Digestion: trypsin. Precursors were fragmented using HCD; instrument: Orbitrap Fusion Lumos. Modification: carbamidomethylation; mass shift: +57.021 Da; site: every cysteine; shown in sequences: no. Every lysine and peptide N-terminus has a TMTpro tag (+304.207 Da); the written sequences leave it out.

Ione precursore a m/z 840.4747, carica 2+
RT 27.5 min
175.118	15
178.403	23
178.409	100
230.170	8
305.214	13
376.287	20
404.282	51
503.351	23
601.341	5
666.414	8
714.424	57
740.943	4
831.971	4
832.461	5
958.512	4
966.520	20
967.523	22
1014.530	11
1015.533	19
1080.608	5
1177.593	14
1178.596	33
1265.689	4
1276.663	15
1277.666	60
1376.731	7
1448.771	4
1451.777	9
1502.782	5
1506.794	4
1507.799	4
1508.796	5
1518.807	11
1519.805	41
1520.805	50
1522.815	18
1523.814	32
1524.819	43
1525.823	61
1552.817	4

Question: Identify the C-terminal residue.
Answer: Arginine (R).

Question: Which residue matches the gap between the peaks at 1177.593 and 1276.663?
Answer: The residue matching the gap of 99.070 is valine (V), residue mass 99.068.

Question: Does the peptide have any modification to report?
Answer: Negative.

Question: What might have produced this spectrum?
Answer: VVYGGADIGQQIR
Posterior probability: 0.99

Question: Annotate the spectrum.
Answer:
175.118  y1
305.214  whole tag
376.287  a1
404.282  b1
503.351  b2
601.341  y5
666.414  b3
714.424  y6
966.520  b7
967.523  b7 isotope
1014.530  y10
1177.593  y11
1276.663  y12

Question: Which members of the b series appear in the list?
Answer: b1, b2, b3 and b7.

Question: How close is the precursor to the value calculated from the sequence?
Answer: Theoretical m/z 840.4736; mass error +1.3 ppm.

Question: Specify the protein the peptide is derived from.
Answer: ATP-dependent RNA helicase DDX3X (DDX3X, O00571), residues 299 to 311; the same sequence is also encoded elsewhere (other genes: 1).